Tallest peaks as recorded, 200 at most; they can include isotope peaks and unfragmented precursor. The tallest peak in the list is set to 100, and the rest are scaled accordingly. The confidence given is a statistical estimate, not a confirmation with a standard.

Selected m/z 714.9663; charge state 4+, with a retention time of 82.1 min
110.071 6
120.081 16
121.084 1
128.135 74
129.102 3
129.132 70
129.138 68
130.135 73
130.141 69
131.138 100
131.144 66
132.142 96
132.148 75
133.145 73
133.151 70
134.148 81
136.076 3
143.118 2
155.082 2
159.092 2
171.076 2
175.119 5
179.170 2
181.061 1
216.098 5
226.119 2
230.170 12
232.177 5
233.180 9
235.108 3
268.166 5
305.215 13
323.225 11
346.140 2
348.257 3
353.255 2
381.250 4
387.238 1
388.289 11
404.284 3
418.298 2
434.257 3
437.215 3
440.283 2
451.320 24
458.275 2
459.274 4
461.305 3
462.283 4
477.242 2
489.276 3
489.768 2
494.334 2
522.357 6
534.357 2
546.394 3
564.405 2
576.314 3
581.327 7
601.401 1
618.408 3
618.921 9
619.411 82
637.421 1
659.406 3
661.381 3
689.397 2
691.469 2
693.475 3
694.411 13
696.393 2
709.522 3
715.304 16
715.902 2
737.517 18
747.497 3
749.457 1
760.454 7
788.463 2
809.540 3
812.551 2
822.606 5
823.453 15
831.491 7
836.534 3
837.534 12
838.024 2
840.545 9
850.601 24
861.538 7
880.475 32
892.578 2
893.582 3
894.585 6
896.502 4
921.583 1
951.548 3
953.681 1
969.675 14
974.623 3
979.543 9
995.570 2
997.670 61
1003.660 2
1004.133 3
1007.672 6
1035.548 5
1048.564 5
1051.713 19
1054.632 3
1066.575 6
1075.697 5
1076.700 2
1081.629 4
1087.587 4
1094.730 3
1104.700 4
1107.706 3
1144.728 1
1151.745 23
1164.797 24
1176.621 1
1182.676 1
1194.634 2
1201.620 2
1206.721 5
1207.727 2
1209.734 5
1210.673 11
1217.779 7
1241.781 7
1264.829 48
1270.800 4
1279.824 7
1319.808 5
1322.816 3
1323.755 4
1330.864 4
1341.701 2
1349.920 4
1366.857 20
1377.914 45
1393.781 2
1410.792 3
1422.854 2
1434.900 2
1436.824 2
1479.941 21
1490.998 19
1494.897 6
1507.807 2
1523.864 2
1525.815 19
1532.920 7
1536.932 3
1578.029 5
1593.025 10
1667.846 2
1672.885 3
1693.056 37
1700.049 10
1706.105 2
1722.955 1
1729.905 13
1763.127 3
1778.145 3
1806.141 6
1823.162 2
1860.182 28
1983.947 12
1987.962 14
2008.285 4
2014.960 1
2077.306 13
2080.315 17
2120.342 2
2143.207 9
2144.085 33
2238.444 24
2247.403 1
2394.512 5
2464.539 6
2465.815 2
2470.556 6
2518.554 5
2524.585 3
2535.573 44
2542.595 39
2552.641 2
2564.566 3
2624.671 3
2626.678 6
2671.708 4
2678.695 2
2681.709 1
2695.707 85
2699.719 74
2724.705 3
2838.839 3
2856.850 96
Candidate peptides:
1. [+304.2071]-K[+304.2071]IFPGLILSDIK[+304.2071]PAK[+304.2071], confident, 99%
Monoisotopic mass: 2855.8358 Da
Error: +0.1 ppm
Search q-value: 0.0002
Observed mass: 2855.836 Da
Fragment annotation:
* 131.138 = tag reporter
* 2856.850 = precursor
* 132.142 = tag reporter
* 619.411 = y3
* 134.148 = tag reporter
* 132.148 = tag reporter
* 128.135 = tag reporter
* 130.135 = tag reporter
* 133.145 = tag reporter
* 129.132 = tag reporter
* 133.151 = tag reporter
* 130.141 = tag reporter
* 129.138 = tag reporter
* 131.144 = tag reporter
* 997.670 = b3
* 1264.829 = b6
* 1377.914 = b7
* 1693.056 = b10
* 1860.182 = y12
* 2238.444 = b12
* 1164.797 = y5
* 451.320 = y1
* 850.601 = b2
* 1151.745 = b5
* 1479.941 = y8
* 1366.857 = y7
* 1051.713 = y4
* 1490.998 = b8
* 737.517 = b1
* 120.081 = imm F
* 969.675 = a3
* 305.215 = intact tag
* 1593.025 = y9
* 1279.824 = y6
* 522.357 = y2
* 1806.141 = b11
* 822.606 = a2
* 268.166 = PGL internal
* 1578.029 = b9
* 381.250 = PGLI internal
* 1349.920 = a7
* 1778.145 = a11
* 1763.127 = y11
* 1004.133 = y13^2+
* 546.394 = IK[+304.2071] internal
* 709.522 = a1
* 1094.730 = b4
* 838.024 = b10-H2O^2+
* 155.082 = PG internal
* 1706.105 = y10
* 2120.342 = y14
* 494.334 = PGLIL internal
* 921.583 = y12-H2O^2+
* 121.084 = imm F M+1
* 601.401 = y3-H2O

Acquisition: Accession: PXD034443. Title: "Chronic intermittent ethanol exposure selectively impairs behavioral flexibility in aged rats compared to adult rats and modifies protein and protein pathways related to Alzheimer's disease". Sampled organism(s): Rattus norvegicus. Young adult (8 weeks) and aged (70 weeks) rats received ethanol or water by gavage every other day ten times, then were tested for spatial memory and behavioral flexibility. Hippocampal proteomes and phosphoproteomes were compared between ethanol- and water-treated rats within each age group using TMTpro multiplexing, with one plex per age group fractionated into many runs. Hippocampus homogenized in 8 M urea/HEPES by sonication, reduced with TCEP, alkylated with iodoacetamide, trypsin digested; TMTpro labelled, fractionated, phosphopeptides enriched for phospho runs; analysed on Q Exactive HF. The sample: material: hippocampus; time: aged (70 weeks old at start); tmt mix: ethanol gavage and water gavage rats; fraction: 7. The digestion used trypsin. Spectra were acquired on Q Exactive HF.